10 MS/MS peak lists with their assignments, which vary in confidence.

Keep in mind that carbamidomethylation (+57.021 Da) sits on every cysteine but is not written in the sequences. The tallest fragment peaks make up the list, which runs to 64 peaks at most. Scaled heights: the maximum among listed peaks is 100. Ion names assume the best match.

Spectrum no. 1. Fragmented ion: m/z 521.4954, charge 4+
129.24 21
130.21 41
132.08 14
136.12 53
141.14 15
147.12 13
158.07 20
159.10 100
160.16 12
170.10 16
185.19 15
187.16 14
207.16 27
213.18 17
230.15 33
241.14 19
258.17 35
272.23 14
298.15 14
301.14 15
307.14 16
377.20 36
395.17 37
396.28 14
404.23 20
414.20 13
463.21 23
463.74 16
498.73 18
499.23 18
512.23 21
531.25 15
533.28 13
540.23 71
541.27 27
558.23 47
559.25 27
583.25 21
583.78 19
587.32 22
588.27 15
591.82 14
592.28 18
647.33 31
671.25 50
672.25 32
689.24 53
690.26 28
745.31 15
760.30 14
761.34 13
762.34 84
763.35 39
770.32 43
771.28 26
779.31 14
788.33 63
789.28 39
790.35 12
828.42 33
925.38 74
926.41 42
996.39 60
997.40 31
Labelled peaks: imm W = 159.10, y6 = 762.34, y7 = 925.38, b4-H2O = 540.23, b6 = 788.33, y8 = 996.39, b5 = 689.24, imm Y = 136.12, b5-H2O = 671.25, b4 = 558.23, b6-H2O = 770.32, y7 isotope = 926.41, b6 isotope = 789.28, b3 = 395.17, b2 = 258.17, a2 = 230.15, y5 = 647.33, y8 isotope = 997.40, b5 isotope = 690.26, b4-H2O isotope = 541.27, y7^2+ = 463.21, y3 = 404.23, y8^2+ = 498.73, y6-NH3 = 745.31, a6 = 760.30, b3 isotope = 396.28, y9^2+ = 591.82, y1 = 147.12, y4 = 533.28
Candidate peptides: {"EQHYMVIWAYDNEKEK": 0.99}
Modified residues: none
Monoisotopic mass: 2081.9517 Da
Error: +0.4 ppm
Explained intensity: 62%
From protein: Uncharacterized protein (Tery_3659, Q10YF3)
Taxon: Trichodesmium erythraeum
Observed mass: 2081.952 Da
Residues whose order the peaks leave open: E1-Q2, K14-E15

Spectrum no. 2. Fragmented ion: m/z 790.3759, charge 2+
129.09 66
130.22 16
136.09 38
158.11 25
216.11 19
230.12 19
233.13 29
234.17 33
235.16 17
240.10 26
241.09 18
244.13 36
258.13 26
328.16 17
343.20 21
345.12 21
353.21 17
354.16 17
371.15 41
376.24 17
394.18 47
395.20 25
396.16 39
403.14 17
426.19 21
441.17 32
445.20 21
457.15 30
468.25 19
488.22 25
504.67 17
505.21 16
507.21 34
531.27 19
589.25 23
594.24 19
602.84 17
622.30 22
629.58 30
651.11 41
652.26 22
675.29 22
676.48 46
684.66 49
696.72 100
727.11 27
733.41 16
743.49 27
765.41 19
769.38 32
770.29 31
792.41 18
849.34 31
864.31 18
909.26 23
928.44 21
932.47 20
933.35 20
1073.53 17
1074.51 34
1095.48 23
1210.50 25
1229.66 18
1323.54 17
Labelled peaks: y1-H2O = 129.09, y3 = 394.18, b3 = 371.15, imm Y = 136.09, y4 = 507.21, y2 = 234.17, y6 = 769.38, b2-H2O = 240.10, b2 = 258.13, y8 = 1095.48, y5 = 622.30, a3 = 343.20, y7 = 932.47, y2-H2O = 216.11, b4-NH3 = 468.25, a2 = 230.12, b3-NH3 = 354.16, b8 = 1073.53, b3-H2O = 353.21, y3-H2O or y6-H2O^2+ = 376.24
Candidate peptides: {"KEINYYFDICSK": 0.99}
Modified residues: only the fixed ones
Monoisotopic mass: 1578.7388 Da
Error: -1.0 ppm
Explained intensity: 32%
Observed mass: 1578.737 Da
Residues whose order the peaks leave open: K1-E2, S11-K12

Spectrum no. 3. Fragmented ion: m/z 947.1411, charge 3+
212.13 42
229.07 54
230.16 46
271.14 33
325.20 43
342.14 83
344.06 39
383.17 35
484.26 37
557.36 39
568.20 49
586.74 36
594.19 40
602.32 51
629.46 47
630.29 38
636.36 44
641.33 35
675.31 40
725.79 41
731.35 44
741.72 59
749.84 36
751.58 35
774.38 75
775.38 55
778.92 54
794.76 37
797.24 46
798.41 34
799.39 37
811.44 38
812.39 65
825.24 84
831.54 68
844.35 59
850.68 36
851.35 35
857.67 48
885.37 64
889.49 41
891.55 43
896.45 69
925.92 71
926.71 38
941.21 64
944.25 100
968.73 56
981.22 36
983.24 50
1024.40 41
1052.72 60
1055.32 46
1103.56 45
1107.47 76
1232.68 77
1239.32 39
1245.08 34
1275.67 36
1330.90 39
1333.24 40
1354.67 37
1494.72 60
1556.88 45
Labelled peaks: b3 = 342.14, y10 = 1232.68, y6 = 774.38, precursor-H2O^3+ = 941.21, b13 = 1494.72, y13^2+ = 778.92, b2 = 229.07, y13 = 1556.88, y9 = 1103.56, y7 = 889.49, b23^2+ = 1333.24
Candidate peptides: {"NNIQINQDVDEPNLETLDETQLKR": 0.90}
Modified residues: none
Monoisotopic mass: 2838.3995 Da
Error: +0.7 ppm
Explained intensity: 20%
From protein: Sulfatase-modifying factor enzyme-like domain-containing protein (Tery_2415, Q112E2)
Taxon: Trichodesmium erythraeum
Observed mass: 2838.401 Da
Residues whose order the peaks leave open: Q4-E11, P12-N13, T16-L17, E19-K23

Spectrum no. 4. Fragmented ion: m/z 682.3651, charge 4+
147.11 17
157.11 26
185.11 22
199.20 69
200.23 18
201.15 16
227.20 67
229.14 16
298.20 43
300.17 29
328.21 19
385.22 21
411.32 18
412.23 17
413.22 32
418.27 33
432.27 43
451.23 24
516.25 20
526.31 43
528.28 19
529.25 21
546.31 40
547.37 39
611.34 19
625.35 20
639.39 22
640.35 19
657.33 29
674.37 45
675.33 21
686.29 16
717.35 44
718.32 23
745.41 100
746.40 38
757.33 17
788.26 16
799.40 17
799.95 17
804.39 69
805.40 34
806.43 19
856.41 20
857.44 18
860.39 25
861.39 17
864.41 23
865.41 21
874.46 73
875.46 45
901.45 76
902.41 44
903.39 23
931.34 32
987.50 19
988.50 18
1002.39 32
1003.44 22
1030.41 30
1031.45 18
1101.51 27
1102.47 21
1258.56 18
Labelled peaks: y7 = 745.41, y8 = 874.46, a2 = 199.20, b2 = 227.20, y6 = 674.37, y8 isotope = 875.46, b5 = 526.31, b3 = 298.20, y5 = 546.31, y7 isotope = 746.40, y4 = 418.27, y6-NH3 = 657.33, y3-NH3 = 300.17, y20^2+ = 1101.51, b6 = 639.39, y5-NH3 = 529.25, y6 isotope = 675.33, y8-H2O = 856.41, y9 = 987.50, y5-H2O = 528.28, y12 = 1258.56, b4 = 411.32, b14^2+ = 799.40, y1 = 147.11, y2-NH3 = 229.14
Candidate peptides: {"LLALDIVSQYHSQEAALEAQQTAVK": 0.99}
Modified residues: none
Monoisotopic mass: 2725.4287 Da
Error: +1.0 ppm
Explained intensity: 46%
From protein: Tyrosine--tRNA ligase (tyrS, Q119C0)
Taxon: Trichodesmium erythraeum
Observed mass: 2725.431 Da
Residues whose order the peaks leave open: V7-Q13, T22-V24

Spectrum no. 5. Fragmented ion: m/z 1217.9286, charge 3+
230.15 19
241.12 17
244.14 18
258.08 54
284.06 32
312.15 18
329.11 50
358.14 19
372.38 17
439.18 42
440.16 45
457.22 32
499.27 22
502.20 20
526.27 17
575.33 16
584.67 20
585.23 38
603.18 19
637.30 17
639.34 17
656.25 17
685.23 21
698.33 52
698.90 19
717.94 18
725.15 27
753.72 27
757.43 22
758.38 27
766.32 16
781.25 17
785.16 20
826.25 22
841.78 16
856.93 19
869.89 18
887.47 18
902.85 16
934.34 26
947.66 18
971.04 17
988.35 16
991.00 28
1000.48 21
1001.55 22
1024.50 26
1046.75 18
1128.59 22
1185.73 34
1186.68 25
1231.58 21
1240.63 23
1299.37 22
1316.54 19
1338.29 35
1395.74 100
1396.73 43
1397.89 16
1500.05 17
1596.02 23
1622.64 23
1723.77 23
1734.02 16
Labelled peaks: y13 = 1395.74, b2 = 258.08, y13^2+ = 698.33, b3 = 329.11, b4-NH3 = 440.16, y13 isotope = 1396.73, b4-H2O = 439.18, y11 = 1185.73, b4 = 457.22, y18^2+ = 991.00, y7 = 758.38, y11 isotope = 1186.68, y23^2+ = 1240.63, y16 = 1723.77, y10 = 1128.59, y9 = 1000.48, a12 or y23-H2O^2+ = 1231.58, a2 = 230.15, b3-NH3 = 312.15, y8 = 887.47, y2 = 244.14, a5 = 526.27, y3 = 372.38, b6-H2O = 637.30, b2-NH3 = 241.12, y27^3+ = 971.04
Candidate peptides: {"QEAQPTSESTISANLDQQEAQPIGQLESSPDKPK": 0.90}
Modified residues: none
Monoisotopic mass: 3650.7548 Da
Error: +2.5 ppm
Explained intensity: 50%
From protein: Sulfite reductase [ferredoxin] (Tery_3544, Q10YP3)
Taxon: Trichodesmium erythraeum
Observed mass: 3650.764 Da
Residues whose order the peaks leave open: Q1-E2, P5-S7, E8-I11, S12-D16, E19-Q21, P22-I23, S28-D31, P33-K34

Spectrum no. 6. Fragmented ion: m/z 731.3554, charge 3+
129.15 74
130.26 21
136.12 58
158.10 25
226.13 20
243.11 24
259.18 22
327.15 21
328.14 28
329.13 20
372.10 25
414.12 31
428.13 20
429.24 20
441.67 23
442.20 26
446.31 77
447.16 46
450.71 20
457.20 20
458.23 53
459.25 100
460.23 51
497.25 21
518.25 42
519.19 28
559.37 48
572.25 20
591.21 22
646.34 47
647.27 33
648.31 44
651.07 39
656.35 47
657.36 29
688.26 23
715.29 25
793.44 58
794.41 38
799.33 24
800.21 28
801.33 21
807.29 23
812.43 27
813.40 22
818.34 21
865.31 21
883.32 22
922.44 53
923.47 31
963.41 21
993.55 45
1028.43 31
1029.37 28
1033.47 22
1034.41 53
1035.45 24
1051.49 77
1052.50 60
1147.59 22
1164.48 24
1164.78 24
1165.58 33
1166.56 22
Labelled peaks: y9 = 1051.49, y4 = 446.31, y1-H2O = 129.15, y9 isotope = 1052.50, imm Y = 136.12, y7 = 793.44, y8 = 922.44, y5 = 559.37, y6 = 646.34, y7 isotope = 794.41, b8 = 1028.43, y8 isotope = 923.47, b6 = 799.33, y10 = 1164.48, b7-NH3 = 883.32, y10-NH3 = 1147.59, y9-H2O = 1033.47, b7^2+ = 450.71
Candidate peptides: {"YKDDYNTQIEEFSIGNKK": 0.99}
Modified residues: none
Monoisotopic mass: 2191.0433 Da
Error: +0.5 ppm
Explained intensity: 36%
From protein: Dihydropteroate synthase (Tery_0697, Q118E2)
Taxon: Trichodesmium erythraeum
Observed mass: 2191.044 Da
Residues whose order the peaks leave open: Y1-N6, G15-K18

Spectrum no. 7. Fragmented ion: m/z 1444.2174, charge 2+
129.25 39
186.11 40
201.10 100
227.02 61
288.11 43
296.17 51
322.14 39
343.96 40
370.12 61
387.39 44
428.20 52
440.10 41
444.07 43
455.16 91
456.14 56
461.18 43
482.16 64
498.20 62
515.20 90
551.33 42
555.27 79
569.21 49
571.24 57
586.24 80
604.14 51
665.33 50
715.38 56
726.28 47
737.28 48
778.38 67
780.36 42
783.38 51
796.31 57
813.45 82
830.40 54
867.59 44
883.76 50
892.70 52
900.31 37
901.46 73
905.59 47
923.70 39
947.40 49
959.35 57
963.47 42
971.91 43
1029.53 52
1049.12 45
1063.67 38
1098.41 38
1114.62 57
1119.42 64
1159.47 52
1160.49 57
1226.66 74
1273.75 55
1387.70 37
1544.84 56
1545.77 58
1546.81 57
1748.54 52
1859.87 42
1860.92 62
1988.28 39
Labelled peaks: b2 = 201.10, b5 or y5 = 515.20, b8 = 813.45, b6 = 586.24, b5-NH3 = 498.20, y15 isotope = 1545.77, b8-NH3 = 796.31, y15 = 1544.84, y7 = 715.38, y10 = 1029.53, b3-H2O = 296.17, b6-NH3 = 569.21, y2 = 288.11, y18 = 1859.87, b9 = 900.31
Candidate peptides: {"AELSNANLSGADLSSADLEEANLSGAVLR": 0.90}
Modified residues: none
Monoisotopic mass: 2886.4207 Da
Error: -0.1 ppm
Explained intensity: 27%
From protein: Pentapeptide repeat (Tery_4286, Q10WU2)
Taxon: Trichodesmium erythraeum
Observed mass: 2886.420 Da
Residues whose order the peaks leave open: A1-E2, L3-A6, N7-L8, G10-A11, D12-S14, S15-E19, E20-N22, L23-V27, L28-R29

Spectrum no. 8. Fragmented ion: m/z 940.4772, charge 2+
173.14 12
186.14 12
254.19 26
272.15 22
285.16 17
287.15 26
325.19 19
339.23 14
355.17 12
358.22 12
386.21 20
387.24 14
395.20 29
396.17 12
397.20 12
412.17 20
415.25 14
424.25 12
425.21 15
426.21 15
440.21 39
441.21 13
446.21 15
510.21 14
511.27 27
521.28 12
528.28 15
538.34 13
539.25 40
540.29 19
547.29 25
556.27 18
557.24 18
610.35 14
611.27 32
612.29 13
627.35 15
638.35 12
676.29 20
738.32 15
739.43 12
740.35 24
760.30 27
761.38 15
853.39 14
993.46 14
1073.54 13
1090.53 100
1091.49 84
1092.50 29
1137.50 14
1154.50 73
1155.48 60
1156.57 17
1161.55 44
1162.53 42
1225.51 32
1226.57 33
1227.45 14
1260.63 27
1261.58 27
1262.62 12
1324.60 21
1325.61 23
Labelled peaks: y10 = 1154.50, y10 isotope = 1155.48, b6-NH3 = 539.25, b5-NH3 = 440.21, y11 = 1225.51, y5 = 611.27, y3 = 395.20, b3-H2O = 254.19, y6 = 740.35, b3 = 272.15, y12 = 1324.60, b4-H2O = 325.19, b6-NH3 isotope = 540.29, b6 = 556.27, a6 = 528.28, a7 = 627.35, y7 = 853.39, y10-NH3 = 1137.50, y4 = 510.21, b5-NH3 isotope = 441.21, b6-H2O = 538.34, y5 isotope = 612.29, b7-NH3 = 638.35
Candidate peptides: {"GITANVVAPGFIETDM[Oxidation]TK": 0.99}
Modified residues: oxidation on M16
Monoisotopic mass: 1878.9397 Da
Error: +0.1 ppm
Explained intensity: 39%
From protein: 3-oxoacyl-[acyl-carrier-protein] reductase (Tery_3438, Q10YZ3)
Taxon: Trichodesmium erythraeum
Observed mass: 1878.940 Da
Residues whose order the peaks leave open: G1-T3, A4-V6, P9-F11, M16-K18

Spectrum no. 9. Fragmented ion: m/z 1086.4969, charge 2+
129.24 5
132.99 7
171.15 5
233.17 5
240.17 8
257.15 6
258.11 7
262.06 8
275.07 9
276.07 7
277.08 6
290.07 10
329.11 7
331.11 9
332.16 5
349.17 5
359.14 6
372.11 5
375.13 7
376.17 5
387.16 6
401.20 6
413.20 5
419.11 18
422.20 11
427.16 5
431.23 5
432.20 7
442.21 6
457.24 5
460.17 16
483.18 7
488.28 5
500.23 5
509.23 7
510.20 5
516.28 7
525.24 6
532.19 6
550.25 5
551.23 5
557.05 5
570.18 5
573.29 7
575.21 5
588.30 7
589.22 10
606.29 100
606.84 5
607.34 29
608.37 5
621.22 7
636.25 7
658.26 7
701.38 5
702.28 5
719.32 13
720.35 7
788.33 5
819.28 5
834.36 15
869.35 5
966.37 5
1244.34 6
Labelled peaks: y5 = 606.29, b4 = 460.17, y7 = 834.36, y6 = 719.32, y3 = 422.20, b5 = 589.22, y2 = 275.07, b3 = 331.11, y2-NH3 = 258.11, y4 = 509.23, a4 = 432.20, y5-H2O = 588.30, b4-H2O = 442.21, y2-H2O = 257.15, y6-H2O = 701.38, b2 = 171.15
Candidate peptides: {"GLCEEMLNM[Oxidation]LMDIPSFQK": 0.80, "GLCEEMLNMLM[Oxidation]DIPSFQK": 0.20}
From protein: UspA (Tery_4503, Q10W85)
Taxon: Trichodesmium erythraeum
Observed mass: 2170.979 Da

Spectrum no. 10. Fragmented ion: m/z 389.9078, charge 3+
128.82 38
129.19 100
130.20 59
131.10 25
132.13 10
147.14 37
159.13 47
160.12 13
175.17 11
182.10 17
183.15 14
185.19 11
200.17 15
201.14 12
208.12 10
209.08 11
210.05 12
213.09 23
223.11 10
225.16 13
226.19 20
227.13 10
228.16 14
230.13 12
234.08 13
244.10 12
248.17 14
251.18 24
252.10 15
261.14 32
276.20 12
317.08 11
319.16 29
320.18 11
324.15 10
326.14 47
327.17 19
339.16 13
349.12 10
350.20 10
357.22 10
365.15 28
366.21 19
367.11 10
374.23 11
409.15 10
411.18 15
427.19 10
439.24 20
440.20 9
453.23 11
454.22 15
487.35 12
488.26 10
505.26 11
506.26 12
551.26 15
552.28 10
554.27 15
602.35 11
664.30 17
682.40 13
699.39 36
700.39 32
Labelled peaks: y1-H2O = 129.19, y1 = 147.14, y6 = 699.39, y2 = 261.14, y4 = 487.35, y3 = 374.23, y5 = 602.35
Candidate peptides: {"LQVKPDLLNK": 0.99}
Modified residues: none
Monoisotopic mass: 1166.7023 Da
Error: -0.6 ppm
Explained intensity: 20%
From protein: DUF1400 domain-containing protein (Tery_0502, Q118W7)
Taxon: Trichodesmium erythraeum
Observed mass: 1166.702 Da
Residues whose order the peaks leave open: L1-K4

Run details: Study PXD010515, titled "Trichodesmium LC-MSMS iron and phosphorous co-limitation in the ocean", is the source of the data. organism=Trichodesmium erythraeum IMS101. Recorded for this sample: strain: IMS101. enzyme=trypsin. Instrument: Orbitrap Fusion. Expect fragment mass errors of up to 0.5 m/z.